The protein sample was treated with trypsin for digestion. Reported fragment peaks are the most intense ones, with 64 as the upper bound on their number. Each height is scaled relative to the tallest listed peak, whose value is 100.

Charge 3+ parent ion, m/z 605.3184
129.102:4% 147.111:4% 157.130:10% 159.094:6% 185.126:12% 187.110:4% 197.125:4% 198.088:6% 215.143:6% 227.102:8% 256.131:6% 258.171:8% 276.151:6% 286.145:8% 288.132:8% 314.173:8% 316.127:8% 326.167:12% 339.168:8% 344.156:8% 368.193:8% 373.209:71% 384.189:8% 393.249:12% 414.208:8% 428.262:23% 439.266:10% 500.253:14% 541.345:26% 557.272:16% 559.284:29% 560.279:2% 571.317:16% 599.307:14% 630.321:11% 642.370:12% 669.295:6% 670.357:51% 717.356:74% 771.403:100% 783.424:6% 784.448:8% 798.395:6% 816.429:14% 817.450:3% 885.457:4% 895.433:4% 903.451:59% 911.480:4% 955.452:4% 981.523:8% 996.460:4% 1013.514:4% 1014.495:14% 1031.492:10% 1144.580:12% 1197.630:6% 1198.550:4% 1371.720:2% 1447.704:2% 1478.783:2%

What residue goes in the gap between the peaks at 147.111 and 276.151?
Observed 129.040, residue mass 129.043, matched to glutamate (E).

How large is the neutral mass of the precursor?
First m/z − 1.00728, then × 3: 1812.933 Da.

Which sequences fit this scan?
LAEWVAIQSVSAWPEK
Estimated confidence: 0.99
Alternative assignments: none

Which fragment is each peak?
mz,ion
147.111,y1
276.151,y2
373.209,y3
187.110,y3++
559.284,y4
630.321,y5
717.356,y6
816.429,y7
903.451,y8
1144.580,y10
185.126,b2
314.173,b3
500.253,b4
670.357,b6
129.102,y1-H2O
885.457,y8-H2O
1013.514,y9-H2O
1014.495,y9-NH3
1197.630,y11-H2O
981.523,b9-NH3
157.130,a2
599.307,prec-H2O+++
227.102,internal PE
288.132,internal EW-CO
316.127,internal EW
159.094,imm. W

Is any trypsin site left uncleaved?
No site was missed.

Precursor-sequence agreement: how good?
Calculation gives m/z 605.3210, hence an error of -4.2 ppm.

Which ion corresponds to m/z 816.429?
m/z 816.429 is identified as y7, representing the last 7 residues (VSAWPEK), charge 1+.

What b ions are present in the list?
b2, b3, b4 and b6.